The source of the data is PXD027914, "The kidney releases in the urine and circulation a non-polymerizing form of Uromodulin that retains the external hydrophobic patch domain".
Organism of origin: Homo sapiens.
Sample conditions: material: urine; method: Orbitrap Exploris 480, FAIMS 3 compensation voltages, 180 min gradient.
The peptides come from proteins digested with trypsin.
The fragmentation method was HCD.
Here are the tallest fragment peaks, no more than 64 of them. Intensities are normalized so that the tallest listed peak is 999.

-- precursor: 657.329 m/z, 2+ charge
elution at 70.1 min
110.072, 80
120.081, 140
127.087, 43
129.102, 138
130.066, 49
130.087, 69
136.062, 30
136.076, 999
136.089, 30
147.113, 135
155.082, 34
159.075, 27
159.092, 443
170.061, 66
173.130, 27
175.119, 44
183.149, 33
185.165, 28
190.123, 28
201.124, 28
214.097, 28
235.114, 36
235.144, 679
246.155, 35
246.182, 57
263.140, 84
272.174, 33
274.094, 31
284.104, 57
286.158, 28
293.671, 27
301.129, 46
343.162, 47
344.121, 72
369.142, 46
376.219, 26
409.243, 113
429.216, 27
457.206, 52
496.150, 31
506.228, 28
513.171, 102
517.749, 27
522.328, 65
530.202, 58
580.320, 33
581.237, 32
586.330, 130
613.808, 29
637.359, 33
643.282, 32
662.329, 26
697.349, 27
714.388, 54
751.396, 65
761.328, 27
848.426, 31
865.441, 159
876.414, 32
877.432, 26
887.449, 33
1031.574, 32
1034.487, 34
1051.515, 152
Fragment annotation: 129.102 y1-H2O, 130.087 y1-NH3, 136.076 imm. Y, 147.113 y1, 159.092 imm. W, 235.144 a2, 246.182 y2, 263.140 b2, 301.129 internal WN, 343.162 internal NDI, 344.121 internal NND, 409.243 y3, 457.206 internal NNDI, 506.228 internal NDIY, 517.749 y8-NH3 2+, 522.328 y4, 530.202 internal WNND, 637.359 y5, 751.396 y6, 848.426 y7-NH3, 865.441 y7, 1034.487 y8-NH3, 1051.515 y8
ID: YVWNNDIYVK
Match probability: 99%
Modified residues: none; Calculated monoisotopic mass: 1312.6452 Da; Matched intensity: 68%; Cleavage: one end was not made by the enzyme; Residues whose order the peaks leave open: Y1-V2